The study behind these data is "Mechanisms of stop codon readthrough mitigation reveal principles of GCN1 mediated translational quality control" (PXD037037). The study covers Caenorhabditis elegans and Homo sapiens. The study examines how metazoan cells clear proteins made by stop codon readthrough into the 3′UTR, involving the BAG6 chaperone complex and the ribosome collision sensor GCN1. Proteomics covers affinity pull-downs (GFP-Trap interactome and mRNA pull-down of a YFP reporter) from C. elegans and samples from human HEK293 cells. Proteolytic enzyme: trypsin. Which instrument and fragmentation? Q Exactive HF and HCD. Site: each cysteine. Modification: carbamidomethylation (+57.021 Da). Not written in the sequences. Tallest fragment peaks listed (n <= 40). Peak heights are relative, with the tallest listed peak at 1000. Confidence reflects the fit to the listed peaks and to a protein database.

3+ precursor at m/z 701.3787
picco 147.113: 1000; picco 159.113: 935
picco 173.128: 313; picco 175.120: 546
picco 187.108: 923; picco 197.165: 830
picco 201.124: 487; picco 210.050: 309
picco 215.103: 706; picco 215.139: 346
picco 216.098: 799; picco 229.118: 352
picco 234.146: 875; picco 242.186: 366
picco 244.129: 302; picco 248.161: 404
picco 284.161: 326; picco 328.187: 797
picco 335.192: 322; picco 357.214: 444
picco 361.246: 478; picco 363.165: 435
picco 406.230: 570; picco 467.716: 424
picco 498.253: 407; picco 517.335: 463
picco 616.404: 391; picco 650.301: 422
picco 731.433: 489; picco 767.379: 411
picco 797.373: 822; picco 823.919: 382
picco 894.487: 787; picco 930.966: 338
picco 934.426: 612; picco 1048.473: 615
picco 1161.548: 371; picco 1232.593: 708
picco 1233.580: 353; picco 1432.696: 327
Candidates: {"KIDVLTSIALNHFEDATSK": "99%"}
Modifications: none | Molecular formula: C93H152N24O31 | Calculated mass: 2101.1055 Da | Mass error: +4.2 ppm | Intensity explained: 61% | Bond coverage: 15 of 18 | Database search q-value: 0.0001 | Source protein: Protein containing ALS2cr12 (ALS2CR12) signature (B0507.8, Q22882) | Location: 93-111 | Precursor neutral mass: 2101.114 Da
Annotated peaks:
147.113,y1
234.146,y2
335.192,y3
406.230,y4
650.301,y6
797.373,y7
934.426,y8
467.716,y8^2
1048.473,y9
1161.548,y10
1232.593,y11
1432.696,y13
767.379,y14^2
823.919,y15^2
930.966,y17^2
242.186,b2
357.214,b3
173.128,int(SI-CO)
187.108,int(DV-CO)
201.124,int(SI)
215.103,int(DV)
215.139,int(LT)
229.118,int(ID)
328.187,int(IDV)